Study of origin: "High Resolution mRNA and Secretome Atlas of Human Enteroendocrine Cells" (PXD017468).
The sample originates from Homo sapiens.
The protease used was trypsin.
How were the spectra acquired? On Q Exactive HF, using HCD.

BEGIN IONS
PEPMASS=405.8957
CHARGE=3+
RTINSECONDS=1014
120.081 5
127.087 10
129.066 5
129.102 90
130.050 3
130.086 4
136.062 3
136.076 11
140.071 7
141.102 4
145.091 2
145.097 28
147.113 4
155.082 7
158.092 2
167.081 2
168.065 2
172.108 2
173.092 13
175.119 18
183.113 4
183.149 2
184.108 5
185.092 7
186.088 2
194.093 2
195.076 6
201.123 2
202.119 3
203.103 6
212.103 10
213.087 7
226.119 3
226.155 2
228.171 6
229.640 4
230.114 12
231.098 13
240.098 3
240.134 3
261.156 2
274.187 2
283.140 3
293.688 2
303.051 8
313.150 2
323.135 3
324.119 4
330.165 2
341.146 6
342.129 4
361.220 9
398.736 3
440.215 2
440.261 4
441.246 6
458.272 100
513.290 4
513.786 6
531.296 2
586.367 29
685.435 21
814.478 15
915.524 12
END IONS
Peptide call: ATQTEVKPSVR
Reliability: 99%
PTMs: none
Formula: C51H90N16O18
Theoretical neutral mass: 1214.6619 Da
Precursor mass error: +2.8 ppm
Precursor neutral mass: 1214.665 Da
Order taken from the database: A1-T2
Annotated peaks:
145.10 a2
155.08 b2-H2O
158.09 y1-NH3
167.08 internal-PS-H2O
172.11 y3-H2O++
173.09 b2
175.12 y1
185.09 internal-PS
202.12 internal-TQ-CO
203.10 internal-TE-CO
212.10 internal-TQ-H2O
213.09 internal-TE-H2O
226.16 internal-KP
228.17 internal-VK
229.64 y4++
230.11 internal-TQ
231.10 internal-TE
274.19 y2
283.14 b3-H2O
293.69 y5++
330.17 internal-TEV
361.22 y3
398.74 y7-H2O++
440.26 y4-H2O
441.25 y4-NH3
458.27 y4
513.29 y9-H2O++
513.79 y9-NH3++
586.37 y5
685.44 y6
814.48 y7
915.52 y8